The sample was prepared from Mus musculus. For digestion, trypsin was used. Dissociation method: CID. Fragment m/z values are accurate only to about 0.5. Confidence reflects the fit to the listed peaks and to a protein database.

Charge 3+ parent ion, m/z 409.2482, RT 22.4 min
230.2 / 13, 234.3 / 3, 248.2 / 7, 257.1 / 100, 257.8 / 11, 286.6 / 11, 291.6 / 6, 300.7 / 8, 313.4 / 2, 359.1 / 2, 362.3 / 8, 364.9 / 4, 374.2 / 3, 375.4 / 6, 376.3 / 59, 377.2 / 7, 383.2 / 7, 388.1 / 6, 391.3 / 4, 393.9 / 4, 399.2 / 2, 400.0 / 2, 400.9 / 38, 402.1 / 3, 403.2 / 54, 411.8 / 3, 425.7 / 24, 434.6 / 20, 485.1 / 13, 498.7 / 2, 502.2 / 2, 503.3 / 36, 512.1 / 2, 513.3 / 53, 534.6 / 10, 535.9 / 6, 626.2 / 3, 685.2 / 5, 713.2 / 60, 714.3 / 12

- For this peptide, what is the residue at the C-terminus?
  Residue: lysine (K).

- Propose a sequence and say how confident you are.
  {"[TMT6plex]-EGSPLHK[TMT6plex]": "high"}

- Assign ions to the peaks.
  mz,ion
376.3,y1+
513.3,y2+
257.1,y2++
362.3,y4++
434.6,y6++
503.3,b3+
300.7,b4++
713.2,b5+
485.1,b3-H2O+
403.2,p-H2O+++
377.2,y1+ iso1
714.3,b5+ iso1

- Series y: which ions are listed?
  y1, y2, y4 and y6.